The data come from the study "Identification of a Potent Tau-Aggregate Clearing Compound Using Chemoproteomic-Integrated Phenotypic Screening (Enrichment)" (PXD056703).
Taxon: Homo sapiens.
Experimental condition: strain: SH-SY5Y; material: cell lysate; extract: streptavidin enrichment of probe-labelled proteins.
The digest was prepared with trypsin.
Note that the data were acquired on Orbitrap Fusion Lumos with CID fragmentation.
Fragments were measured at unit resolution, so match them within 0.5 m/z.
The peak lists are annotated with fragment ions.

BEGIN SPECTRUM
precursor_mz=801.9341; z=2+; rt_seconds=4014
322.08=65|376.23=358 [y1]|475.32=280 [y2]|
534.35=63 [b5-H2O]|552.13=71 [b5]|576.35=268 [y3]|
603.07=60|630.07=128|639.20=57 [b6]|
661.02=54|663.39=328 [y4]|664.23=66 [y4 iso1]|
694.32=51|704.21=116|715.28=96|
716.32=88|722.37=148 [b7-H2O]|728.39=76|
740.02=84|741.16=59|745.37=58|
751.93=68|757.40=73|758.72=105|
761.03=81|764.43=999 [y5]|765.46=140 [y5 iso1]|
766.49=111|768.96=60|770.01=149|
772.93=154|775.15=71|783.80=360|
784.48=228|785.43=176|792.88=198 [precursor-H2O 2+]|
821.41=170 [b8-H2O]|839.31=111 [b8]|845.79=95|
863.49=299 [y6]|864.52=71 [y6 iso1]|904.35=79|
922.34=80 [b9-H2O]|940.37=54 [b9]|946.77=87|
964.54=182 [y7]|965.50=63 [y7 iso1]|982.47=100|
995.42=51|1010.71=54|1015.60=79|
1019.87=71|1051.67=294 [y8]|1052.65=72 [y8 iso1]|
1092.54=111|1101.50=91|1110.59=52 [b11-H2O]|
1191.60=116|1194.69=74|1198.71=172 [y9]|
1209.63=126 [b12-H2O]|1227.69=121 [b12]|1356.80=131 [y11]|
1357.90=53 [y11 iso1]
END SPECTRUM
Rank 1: VM[Oxidation]GTFSTVTSTVK[TMT6plex] [99%]
Modified residues: oxidation on M2 and a TMT 6/10/11-plex tag on K13 | Theoretical neutral mass: 1601.8537 Da | Precursor mass error: -0.1 ppm | Bonds covered: 10 of 12 | Observed mass: 1601.854 Da